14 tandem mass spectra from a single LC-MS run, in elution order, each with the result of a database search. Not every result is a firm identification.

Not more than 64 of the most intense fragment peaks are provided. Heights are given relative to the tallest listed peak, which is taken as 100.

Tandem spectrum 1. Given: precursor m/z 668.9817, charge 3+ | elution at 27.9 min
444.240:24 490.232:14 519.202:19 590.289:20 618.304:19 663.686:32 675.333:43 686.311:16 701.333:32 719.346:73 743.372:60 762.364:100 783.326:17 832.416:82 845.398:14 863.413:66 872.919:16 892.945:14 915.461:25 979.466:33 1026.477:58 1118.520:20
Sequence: KSDIC[Propionamide]TIM[Oxidation]YTSGTTGDPK [unlikely]
Observed mass: 2003.923 Da
What each peak is:
444.240 24 b4
490.232 14 b8++
519.202 19 unknown
590.289 20 unknown
618.304 19 y6
663.686 32 unknown
675.333 43 y7
686.311 16 unknown
701.333 32 b6-H2O
719.346 73 b6
743.372 60 unknown
762.364 100 y8
783.326 17 unknown
832.416 82 b7
845.398 14 y9-H2O
863.413 66 y9
872.919 16 unknown
892.945 14 unknown
915.461 25 b8-CH4SO
979.466 33 b8
1026.477 58 y10
1118.520 20 unknown

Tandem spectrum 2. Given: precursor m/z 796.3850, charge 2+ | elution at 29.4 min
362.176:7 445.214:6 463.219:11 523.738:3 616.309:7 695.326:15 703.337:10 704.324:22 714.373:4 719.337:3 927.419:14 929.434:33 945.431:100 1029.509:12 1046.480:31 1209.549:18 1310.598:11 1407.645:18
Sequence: ALPTYTP[Oxidation]ESPGDATR [likely] or ALPTYTPESP[Oxidation]GDATR [unlikely]
Observed mass: 1590.755 Da
What each peak is (top candidate):
362.176 7 internal PTY
445.214 6 unknown
463.219 11 internal PTYT
523.738 3 y10++
616.309 7 y6
695.326 15 y13-H2O++
703.337 10 y7
704.324 22 y13++
714.373 4 unknown
719.337 3 unknown
927.419 14 y9-H2O
929.434 33 unknown
945.431 100 y9
1029.509 12 unknown
1046.480 31 y10
1209.549 18 y11
1310.598 11 y12
1407.645 18 y13

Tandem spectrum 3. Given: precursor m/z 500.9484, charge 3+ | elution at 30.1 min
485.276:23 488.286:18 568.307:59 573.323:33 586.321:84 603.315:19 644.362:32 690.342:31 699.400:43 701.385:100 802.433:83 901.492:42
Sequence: KQDITITGAS[Formyl]TLPK [unlikely] or KQDITITGAST[Formyl]LPK [unlikely]
Observed mass: 1499.823 Da
What each peak is (top candidate):
485.276 23 b4
488.286 18 unknown
568.307 59 b5-H2O
573.323 33 y5
586.321 84 b5
603.315 19 unknown
644.362 32 y6
690.342 31 unknown
699.400 43 b6
701.385 100 y7
802.433 83 y8
901.492 42 unknown

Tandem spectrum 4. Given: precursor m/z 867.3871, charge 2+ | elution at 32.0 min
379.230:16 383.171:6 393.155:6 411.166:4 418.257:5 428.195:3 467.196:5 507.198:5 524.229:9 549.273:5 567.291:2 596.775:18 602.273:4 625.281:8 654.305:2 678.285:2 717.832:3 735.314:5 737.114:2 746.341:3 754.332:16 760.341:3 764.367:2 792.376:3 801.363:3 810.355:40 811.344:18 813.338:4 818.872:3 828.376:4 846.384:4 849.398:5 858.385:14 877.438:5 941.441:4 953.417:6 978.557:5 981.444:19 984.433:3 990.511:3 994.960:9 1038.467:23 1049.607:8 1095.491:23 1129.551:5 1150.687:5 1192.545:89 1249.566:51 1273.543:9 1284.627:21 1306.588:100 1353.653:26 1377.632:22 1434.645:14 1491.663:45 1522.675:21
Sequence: GGQGGAGGPGGLGGPM[Dioxidation]DFGR [likely]
Observed mass: 1732.760 Da
What each peak is:
379.230 16 unknown
383.171 6 unknown
393.155 6 unknown
411.166 4 b6-NH3
418.257 5 unknown
428.195 3 b6
467.196 5 b7-H2O
507.198 5 unknown
524.229 9 b8-H2O
549.273 5 unknown
567.291 2 unknown
596.775 18 y12++
602.273 4 unknown
625.281 8 y13++
654.305 2 unknown
678.285 2 b10-H2O
717.832 3 y16++
735.314 5 b11-H2O
737.114 2 unknown
746.341 3 y17++
754.332 16 y6
760.341 3 unknown
764.367 2 unknown
792.376 3 unknown
801.363 3 y18-H2O++
810.355 40 y18++
811.344 18 y7
813.338 4 unknown
818.872 3 unknown
828.376 4 unknown
846.384 4 unknown
849.398 5 b12-NH3
858.385 14 precursor-H2O++
877.438 5 unknown
941.441 4 unknown
953.417 6 unknown
978.557 5 unknown
981.444 19 y9
984.433 3 unknown
990.511 3 unknown
994.960 9 unknown
1038.467 23 y10
1049.607 8 unknown
1095.491 23 y11
1129.551 5 unknown
1150.687 5 unknown
1192.545 89 y12
1249.566 51 y13
1273.543 9 unknown
1284.627 21 unknown
1306.588 100 y14
1353.653 26 unknown
1377.632 22 y15
1434.645 14 y16
1491.663 45 y17
1522.675 21 unknown

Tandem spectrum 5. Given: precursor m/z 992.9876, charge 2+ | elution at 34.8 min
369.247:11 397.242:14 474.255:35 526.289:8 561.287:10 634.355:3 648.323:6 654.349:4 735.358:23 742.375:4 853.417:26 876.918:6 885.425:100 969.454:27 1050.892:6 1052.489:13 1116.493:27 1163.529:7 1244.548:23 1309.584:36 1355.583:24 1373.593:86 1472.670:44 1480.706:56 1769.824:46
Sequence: TIPSLVEQM[Oxidation]SFSSSPETK via the M+1 peak [confident]
Intensity explained: 79% | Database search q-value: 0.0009 | Observed mass: 1983.961 Da (M+1 peak)
What each peak is:
369.247 11 unknown
397.242 14 unknown
474.255 35 y4
526.289 8 internal PSLVE
561.287 10 y5
634.355 3 unknown
648.323 6 y6
654.349 4 internal PSLVEQ
735.358 23 y7
742.375 4 unknown
853.417 26 y16-CH4SO++
876.918 6 y16-NH3++
885.425 100 y16++
969.454 27 y9
1050.892 6 unknown
1052.489 13 y10-CH4SO
1116.493 27 y10
1163.529 7 unknown
1244.548 23 y11
1309.584 36 unknown
1355.583 24 y12-H2O
1373.593 86 y12
1472.670 44 y13
1480.706 56 unknown
1769.824 46 y16

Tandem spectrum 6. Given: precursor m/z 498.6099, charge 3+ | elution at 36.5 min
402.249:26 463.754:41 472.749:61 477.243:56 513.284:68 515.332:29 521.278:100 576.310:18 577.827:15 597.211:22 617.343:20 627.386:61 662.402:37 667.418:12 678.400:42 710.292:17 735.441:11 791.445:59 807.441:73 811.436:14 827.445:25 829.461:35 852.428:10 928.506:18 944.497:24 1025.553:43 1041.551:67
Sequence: EIPLPH[Oxidation]EFILNR [likely]
Observed mass: 1492.808 Da
What each peak is:
402.249 26 y3
463.754 41 unknown
472.749 61 y7++
477.243 56 unknown
513.284 68 unknown
515.332 29 y4
521.278 100 y8++
576.310 18 unknown
577.827 15 y9++
597.211 22 unknown
617.343 20 y10-H2O++
627.386 61 unknown
662.402 37 y5
667.418 12 unknown
678.400 42 unknown
710.292 17 unknown
735.441 11 unknown
791.445 59 y6
807.441 73 unknown
811.436 14 unknown
827.445 25 unknown
829.461 35 unknown
852.428 10 unknown
928.506 18 unknown
944.497 24 y7
1025.553 43 unknown
1041.551 67 y8

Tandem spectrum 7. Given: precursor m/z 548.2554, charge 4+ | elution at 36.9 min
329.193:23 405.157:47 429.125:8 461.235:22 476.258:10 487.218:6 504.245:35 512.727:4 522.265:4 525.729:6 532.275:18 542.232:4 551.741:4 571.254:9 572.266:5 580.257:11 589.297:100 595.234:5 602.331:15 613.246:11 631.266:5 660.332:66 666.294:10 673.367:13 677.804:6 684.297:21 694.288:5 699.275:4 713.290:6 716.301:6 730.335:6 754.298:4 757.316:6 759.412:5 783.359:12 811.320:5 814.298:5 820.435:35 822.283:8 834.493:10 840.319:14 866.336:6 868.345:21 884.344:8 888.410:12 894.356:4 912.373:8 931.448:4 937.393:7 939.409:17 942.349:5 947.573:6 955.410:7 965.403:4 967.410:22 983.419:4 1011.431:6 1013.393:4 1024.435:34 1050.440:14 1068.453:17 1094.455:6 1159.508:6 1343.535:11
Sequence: FQEVPETGVTFGDVAGADQAK with an aluminium ion in place of three protons (+23.958 Da); the site is not settled [probable]
Observed mass: 2188.992 Da
What each peak is:
329.193 23 unknown
405.157 47 unknown
429.125 8 unknown
461.235 22 y4
476.258 10 unknown
487.218 6 b4-NH3
504.245 35 b4
512.727 4 unknown
522.265 4 unknown
525.729 6 unknown
532.275 18 y5
542.232 4 unknown
551.741 4 y11++
571.254 9 unknown
572.266 5 y6-NH3
580.257 11 unknown
589.297 100 y6
595.234 5 unknown
602.331 15 unknown
613.246 11 unknown
631.266 5 unknown
660.332 66 y7
666.294 10 unknown
673.367 13 unknown
677.804 6 unknown
684.297 21 unknown
694.288 5 unknown
699.275 4 unknown
713.290 6 unknown
716.301 6 unknown
730.335 6 b6
754.298 4 unknown
757.316 6 unknown
759.412 5 y8
783.359 12 unknown
811.320 5 unknown
814.298 5 unknown
820.435 35 unknown
822.283 8 unknown
834.493 10 unknown
840.319 14 unknown
866.336 6 unknown
868.345 21 unknown
884.344 8 unknown
888.410 12 b8
894.356 4 unknown
912.373 8 unknown
931.448 4 unknown
937.393 7 y10-H2O
939.409 17 unknown
942.349 5 unknown
947.573 6 unknown
955.410 7 y10
965.403 4 unknown
967.410 22 unknown
983.419 4 unknown
1011.431 6 unknown
1013.393 4 unknown
1024.435 34 unknown
1050.440 14 unknown
1068.453 17 unknown
1094.455 6 unknown
1159.508 6 unknown
1343.535 11 unknown

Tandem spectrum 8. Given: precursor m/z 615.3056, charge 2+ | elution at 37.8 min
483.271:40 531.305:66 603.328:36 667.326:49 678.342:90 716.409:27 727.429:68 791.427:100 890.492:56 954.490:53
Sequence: SSTYLM[Oxidation]GWLR [probable]
Intensity explained: 74% | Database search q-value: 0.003 | Observed mass: 1228.597 Da
What each peak is:
483.271 40 unknown
531.305 66 y4
603.328 36 unknown
667.326 49 unknown
678.342 90 y5
716.409 27 unknown
727.429 68 y6-CH4SO
791.427 100 y6
890.492 56 y7-CH4SO
954.490 53 y7

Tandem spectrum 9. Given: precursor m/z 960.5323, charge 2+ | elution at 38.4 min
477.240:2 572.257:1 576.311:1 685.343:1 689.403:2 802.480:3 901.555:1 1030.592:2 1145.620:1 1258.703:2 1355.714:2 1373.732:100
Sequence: unknown
Observed mass: 1919.050 Da

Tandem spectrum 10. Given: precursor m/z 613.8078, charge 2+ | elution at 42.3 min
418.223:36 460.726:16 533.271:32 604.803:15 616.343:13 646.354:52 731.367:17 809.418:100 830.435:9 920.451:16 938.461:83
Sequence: no confident match
Observed mass: 1225.601 Da

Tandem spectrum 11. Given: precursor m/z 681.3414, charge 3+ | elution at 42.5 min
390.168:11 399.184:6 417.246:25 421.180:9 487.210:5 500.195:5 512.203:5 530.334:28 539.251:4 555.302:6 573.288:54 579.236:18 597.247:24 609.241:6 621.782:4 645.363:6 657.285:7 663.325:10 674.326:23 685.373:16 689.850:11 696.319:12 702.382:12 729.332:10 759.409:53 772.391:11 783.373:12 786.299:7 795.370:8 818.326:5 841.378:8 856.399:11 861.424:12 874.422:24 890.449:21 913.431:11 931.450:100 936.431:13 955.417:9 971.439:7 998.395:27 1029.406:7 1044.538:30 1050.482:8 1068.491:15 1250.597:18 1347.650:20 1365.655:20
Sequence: FLSVTEPSLLGDGGDLEIR + an aluminium ion in place of three protons (+23.958 Da) (site open) [probable]
Observed mass: 2041.002 Da
What each peak is:
390.168 11 unknown
399.184 6 unknown
417.246 25 y3
421.180 9 unknown
487.210 5 unknown
500.195 5 unknown
512.203 5 unknown
530.334 28 y4
539.251 4 unknown
555.302 6 unknown
573.288 54 unknown
579.236 18 unknown
597.247 24 unknown
609.241 6 unknown
621.782 4 unknown
645.363 6 y5
657.285 7 unknown
663.325 10 unknown
674.326 23 y13-H2O++
685.373 16 unknown
689.850 11 unknown
696.319 12 unknown
702.382 12 y6
729.332 10 unknown
759.409 53 y7
772.391 11 unknown
783.373 12 unknown
786.299 7 unknown
795.370 8 unknown
818.326 5 unknown
841.378 8 unknown
856.399 11 unknown
861.424 12 b8
874.422 24 unknown
890.449 21 unknown
913.431 11 unknown
931.450 100 unknown
936.431 13 unknown
955.417 9 y9
971.439 7 unknown
998.395 27 unknown
1029.406 7 unknown
1044.538 30 unknown
1050.482 8 y10-H2O
1068.491 15 y10
1250.597 18 y12-H2O
1347.650 20 y13-H2O
1365.655 20 y13

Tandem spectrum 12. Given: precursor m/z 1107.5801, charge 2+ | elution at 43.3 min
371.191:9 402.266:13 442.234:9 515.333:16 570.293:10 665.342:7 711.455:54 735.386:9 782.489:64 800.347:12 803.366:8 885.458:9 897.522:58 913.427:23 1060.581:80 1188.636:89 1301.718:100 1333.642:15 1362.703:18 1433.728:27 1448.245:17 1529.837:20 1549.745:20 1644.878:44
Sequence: no confident match
Observed mass: 2213.146 Da

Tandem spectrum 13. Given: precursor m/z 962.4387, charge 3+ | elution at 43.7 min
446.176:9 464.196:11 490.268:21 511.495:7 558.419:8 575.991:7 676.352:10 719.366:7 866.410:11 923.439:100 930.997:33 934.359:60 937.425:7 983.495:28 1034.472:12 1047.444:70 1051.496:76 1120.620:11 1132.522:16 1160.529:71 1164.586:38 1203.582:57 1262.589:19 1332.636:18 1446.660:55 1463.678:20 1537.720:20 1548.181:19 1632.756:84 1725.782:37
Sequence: HYYPDEELITSDEELQGW[Trp->Kynurenin]WSEVR [likely] or HYYPDEELITSDEELQGWW[Trp->Kynurenin]SEVR [unlikely]
Observed mass: 2884.294 Da
What each peak is (top candidate):
446.176 9 b3-H2O
464.196 11 b3
490.268 21 y4
511.495 7 unknown
558.419 8 unknown
575.991 7 unknown
676.352 10 y5
719.366 7 unknown
866.410 11 y6
923.439 100 y7
930.997 33 unknown
934.359 60 b7
937.425 7 unknown
983.495 28 unknown
1034.472 12 y8-NH3
1047.444 70 b8
1051.496 76 y8
1120.620 11 unknown
1132.522 16 unknown
1160.529 71 b9
1164.586 38 y9
1203.582 57 unknown
1262.589 19 unknown
1332.636 18 unknown
1446.660 55 unknown
1463.678 20 unknown
1537.720 20 y12
1548.181 19 unknown
1632.756 84 unknown
1725.782 37 y14

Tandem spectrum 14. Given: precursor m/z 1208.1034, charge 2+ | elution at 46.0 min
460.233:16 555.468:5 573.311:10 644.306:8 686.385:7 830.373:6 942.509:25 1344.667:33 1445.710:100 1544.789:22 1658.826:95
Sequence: DTLGQEINVTC[Carbamidomethyl]E[Methyl]VQQLLGNNR [possible]
Observed mass: 2414.192 Da
What each peak is:
460.233 16 y4
555.468 5 unknown
573.311 10 y5
644.306 8 unknown
686.385 7 y6
830.373 6 unknown
942.509 25 y8
1344.667 33 y11
1445.710 100 y12
1544.789 22 y13
1658.826 95 y14

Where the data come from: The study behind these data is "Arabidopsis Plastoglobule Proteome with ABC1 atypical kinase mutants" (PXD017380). The biological source of the sample is Arabidopsis thaliana. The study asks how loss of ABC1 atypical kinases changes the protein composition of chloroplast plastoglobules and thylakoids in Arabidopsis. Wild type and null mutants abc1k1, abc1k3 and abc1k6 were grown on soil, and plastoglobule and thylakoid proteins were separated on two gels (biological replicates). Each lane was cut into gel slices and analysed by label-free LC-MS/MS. The enzyme used for digestion was trypsin. What were the spectra measured on? Q Exactive.